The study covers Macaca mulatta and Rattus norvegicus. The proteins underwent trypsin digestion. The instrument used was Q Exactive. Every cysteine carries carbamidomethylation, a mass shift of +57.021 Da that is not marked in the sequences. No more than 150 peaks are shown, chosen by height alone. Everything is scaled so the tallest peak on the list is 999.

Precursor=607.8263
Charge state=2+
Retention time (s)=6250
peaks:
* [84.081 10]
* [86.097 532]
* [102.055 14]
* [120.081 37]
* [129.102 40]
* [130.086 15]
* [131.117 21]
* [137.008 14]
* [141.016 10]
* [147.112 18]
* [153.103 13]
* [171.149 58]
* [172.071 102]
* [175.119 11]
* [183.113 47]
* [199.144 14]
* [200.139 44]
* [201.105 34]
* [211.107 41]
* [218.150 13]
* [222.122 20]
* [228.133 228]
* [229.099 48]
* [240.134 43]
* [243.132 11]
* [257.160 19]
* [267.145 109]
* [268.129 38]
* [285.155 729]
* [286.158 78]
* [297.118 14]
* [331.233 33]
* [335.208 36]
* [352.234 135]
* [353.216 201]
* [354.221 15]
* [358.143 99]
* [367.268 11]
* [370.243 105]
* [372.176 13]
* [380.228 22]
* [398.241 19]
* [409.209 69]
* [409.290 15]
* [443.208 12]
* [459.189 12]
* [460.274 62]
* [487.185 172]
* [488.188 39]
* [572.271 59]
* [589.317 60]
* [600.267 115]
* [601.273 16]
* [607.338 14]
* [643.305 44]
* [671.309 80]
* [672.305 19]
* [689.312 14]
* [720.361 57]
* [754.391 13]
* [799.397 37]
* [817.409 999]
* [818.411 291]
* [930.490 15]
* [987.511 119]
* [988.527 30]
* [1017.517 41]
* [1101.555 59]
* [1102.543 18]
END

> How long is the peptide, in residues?
It contains 11 residues.

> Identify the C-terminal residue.
K, that is, lysine.

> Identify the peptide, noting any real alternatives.
INGIPMEELAK
Confidence: confident

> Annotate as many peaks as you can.
817.409 [y7], 285.155 [b3], 86.097 [imm L/I], 818.411 [y7 13C], 228.133 [b2], 487.185 [internal PMEE], 987.511 [y9], 600.267 [internal PMEEL], 267.145 [b3-H2O], 370.243 [a4], 172.071 [internal NG], 358.143 [internal PME], 671.309 [internal PMEELA], 286.158 [b3 13C], 409.209 [y7++], 460.274 [y4], 589.317 [y5], 1101.555 [y10], 720.361 [y6], 229.099 [internal PM], 200.139 [a2], 211.107 [b2-NH3], 129.102 [y1-H2O], 488.188 [internal PMEE 13C], 268.129 [b3-NH3], 799.397 [y7-H2O], 201.105 [internal PM-CO], 331.233 [y3], 380.228 [b4-H2O], 398.241 [b4], 257.160 [a3], 147.112 [y1], 601.273 [internal PMEEL 13C], 930.490 [y8], 130.086 [y1-NH3], 102.055 [imm E], 372.176 [internal EEL], 218.150 [y2], 243.132 [internal EL], 84.081 [imm K-NH3]